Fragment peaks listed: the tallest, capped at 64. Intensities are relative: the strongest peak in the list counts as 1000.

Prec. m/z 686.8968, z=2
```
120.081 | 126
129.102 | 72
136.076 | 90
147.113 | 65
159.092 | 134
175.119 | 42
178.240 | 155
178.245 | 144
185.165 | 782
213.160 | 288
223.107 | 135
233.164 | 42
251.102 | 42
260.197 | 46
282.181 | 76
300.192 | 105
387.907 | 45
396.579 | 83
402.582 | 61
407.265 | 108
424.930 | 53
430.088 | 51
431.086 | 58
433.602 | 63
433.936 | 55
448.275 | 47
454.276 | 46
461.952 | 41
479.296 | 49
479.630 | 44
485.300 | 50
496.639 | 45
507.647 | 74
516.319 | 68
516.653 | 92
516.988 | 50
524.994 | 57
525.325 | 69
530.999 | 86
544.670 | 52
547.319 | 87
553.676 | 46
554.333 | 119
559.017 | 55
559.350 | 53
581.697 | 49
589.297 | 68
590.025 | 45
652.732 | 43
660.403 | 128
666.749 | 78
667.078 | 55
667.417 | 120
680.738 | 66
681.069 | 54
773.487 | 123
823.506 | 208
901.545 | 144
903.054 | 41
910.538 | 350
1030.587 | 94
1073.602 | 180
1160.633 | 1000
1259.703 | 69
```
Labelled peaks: 147.113 = y1 | 260.197 = y2 | 407.265 = y3 | 554.333 = y4 | 667.417 = y5 | 823.506 = y7 | 910.538 = y8 | 1073.602 = y9 | 1160.633 = y10 | 1259.703 = y11 | 213.160 = b2 | 300.192 = b3 | 129.102 = y1-H2O | 282.181 = b3-H2O | 589.297 = b6-H2O | 185.165 = a2 | 223.107 = int SY-CO | 251.102 = int SY | 120.081 = Imm-F | 136.076 = Imm-Y
Peptide candidates:
1. LVSYSGVLFFLK (0.99)
Modified residues: none
Monoisotopic mass: 1371.7802 Da
Matched intensity: 57%
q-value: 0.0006
Protein match: Laminin subunit alpha-5 (LAMA5, O15230)
Residues: 2972-2983
Organism: Homo sapiens
Precursor neutral mass: 1371.779 Da
Residues the ladder does not order: G6-V7

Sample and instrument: Sample organism: Homo sapiens. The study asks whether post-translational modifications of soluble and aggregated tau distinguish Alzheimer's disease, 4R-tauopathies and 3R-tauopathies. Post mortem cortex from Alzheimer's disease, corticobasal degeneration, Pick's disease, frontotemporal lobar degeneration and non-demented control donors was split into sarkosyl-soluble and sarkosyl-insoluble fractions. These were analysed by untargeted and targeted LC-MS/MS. Recorded for this sample: material: post mortem brain cortex. Proteins were subjected to digestion with trypsin. Instrument = Orbitrap Fusion Lumos; fragmentation = HCD.